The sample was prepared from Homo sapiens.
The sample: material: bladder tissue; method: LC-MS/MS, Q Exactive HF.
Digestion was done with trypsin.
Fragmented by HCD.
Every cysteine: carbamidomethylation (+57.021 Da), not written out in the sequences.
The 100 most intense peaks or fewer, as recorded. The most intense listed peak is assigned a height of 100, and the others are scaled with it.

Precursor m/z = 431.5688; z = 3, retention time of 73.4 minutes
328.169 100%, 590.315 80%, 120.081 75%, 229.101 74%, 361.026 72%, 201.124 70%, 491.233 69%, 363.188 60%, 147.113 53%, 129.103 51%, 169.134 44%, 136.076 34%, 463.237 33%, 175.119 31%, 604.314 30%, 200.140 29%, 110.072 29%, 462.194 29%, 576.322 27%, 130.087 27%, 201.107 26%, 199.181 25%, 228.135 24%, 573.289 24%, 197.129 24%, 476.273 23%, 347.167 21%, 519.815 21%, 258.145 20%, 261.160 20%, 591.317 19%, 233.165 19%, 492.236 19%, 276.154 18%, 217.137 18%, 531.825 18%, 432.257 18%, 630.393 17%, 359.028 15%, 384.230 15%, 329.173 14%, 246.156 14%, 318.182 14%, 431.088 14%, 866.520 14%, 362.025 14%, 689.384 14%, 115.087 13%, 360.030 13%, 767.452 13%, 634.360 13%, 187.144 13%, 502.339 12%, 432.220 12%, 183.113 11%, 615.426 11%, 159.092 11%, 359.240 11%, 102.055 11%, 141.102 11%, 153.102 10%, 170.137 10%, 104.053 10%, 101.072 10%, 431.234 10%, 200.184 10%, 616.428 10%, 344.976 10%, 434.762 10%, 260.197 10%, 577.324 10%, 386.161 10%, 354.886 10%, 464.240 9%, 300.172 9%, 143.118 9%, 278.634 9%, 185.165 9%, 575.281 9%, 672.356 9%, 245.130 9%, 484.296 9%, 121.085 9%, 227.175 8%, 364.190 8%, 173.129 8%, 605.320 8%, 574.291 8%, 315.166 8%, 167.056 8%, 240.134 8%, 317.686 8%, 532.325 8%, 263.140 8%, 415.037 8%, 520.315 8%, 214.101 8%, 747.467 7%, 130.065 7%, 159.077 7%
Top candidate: PMVYLVNLSEK
Estimated confidence: 0.99
Formula: C59H97N13O17S; Precursor mass error: -0.0 ppm; Explained intensity: 45%; Bond coverage: 9 of 10; From protein: Obg-like ATPase 1 (OLA1, Q9NTK5); Residues: 224-234; Organism: Homo sapiens; Residues whose order the peaks leave open: P1-M2
Identified fragments:
147.113 y1
276.154 y2
363.188 y3
476.273 y4
590.315 y5
689.384 y6
229.101 b2
328.169 b3
491.233 b4
604.314 b5
129.103 y1-H2O
130.087 y1-NH3
258.145 y2-H2O
573.289 y5-NH3
672.356 y6-NH3
201.107 a2
300.172 a3
463.237 a4
576.322 a5
315.166 NLS internal
102.055 immonium E
104.053 immonium M
136.076 immonium Y
329.173 b3 M+1
364.190 y3 M+1
464.240 a4 M+1
492.236 b4 M+1
574.291 y5-NH3 M+1
577.324 a5 M+1
591.317 y5 M+1
605.320 b5 M+1